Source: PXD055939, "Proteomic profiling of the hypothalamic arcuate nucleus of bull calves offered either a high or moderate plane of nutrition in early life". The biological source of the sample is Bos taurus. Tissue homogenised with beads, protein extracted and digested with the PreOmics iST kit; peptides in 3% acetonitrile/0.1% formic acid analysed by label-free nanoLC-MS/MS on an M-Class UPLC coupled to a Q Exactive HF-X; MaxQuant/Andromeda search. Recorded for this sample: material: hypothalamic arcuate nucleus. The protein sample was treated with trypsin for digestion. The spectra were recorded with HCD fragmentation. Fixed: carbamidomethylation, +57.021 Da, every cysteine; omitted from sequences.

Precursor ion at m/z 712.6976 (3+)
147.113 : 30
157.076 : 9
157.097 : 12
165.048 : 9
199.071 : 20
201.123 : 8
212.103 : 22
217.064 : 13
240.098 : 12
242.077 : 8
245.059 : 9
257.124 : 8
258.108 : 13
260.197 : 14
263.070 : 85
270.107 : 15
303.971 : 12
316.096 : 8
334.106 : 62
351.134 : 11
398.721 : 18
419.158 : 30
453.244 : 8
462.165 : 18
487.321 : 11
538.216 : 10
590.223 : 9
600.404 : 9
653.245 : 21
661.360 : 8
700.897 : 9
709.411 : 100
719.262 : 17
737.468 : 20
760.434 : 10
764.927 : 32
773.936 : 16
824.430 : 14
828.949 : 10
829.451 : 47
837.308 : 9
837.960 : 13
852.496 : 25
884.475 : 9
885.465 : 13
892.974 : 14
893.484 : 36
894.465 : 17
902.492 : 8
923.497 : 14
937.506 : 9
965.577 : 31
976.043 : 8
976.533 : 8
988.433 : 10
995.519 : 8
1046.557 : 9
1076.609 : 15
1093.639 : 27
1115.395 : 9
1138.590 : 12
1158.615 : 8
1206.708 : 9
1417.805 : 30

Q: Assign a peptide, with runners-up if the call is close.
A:
- M(ox)DAQQEPNIQLDHLNLLK | confident, 99%

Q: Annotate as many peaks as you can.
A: [(147.113, "y1"), (199.071, "b2-CH4SO"), (212.103, "internal PN"), (240.098, "internal QE-H2O"), (245.059, "b2-H2O"), (257.124, "internal QQ"), (258.108, "internal QE"), (260.197, "y2"), (263.070, "b2"), (270.107, "b3-CH4SO"), (316.096, "b3-H2O"), (334.106, "b3"), (453.244, "internal PNIQ"), (462.165, "b4"), (487.321, "y4"), (590.223, "b5"), (600.404, "y5"), (700.897, "y12-NH3++"), (709.411, "y12++"), (719.262, "b6"), (737.468, "y6"), (764.927, "y13-H2O++"), (773.936, "y13++"), (828.949, "y14-H2O++"), (829.451, "y14-NH3++"), (837.960, "y14++"), (852.496, "y7"), (892.974, "y15-H2O++"), (893.484, "y15-NH3++"), (937.506, "y16++"), (965.577, "y8"), (1076.609, "y9-NH3"), (1093.639, "y9"), (1206.708, "y10"), (1417.805, "y12")]

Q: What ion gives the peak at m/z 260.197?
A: The ion at m/z 260.197 is y2, corresponding to the last 2 residues (LK), charge 1+.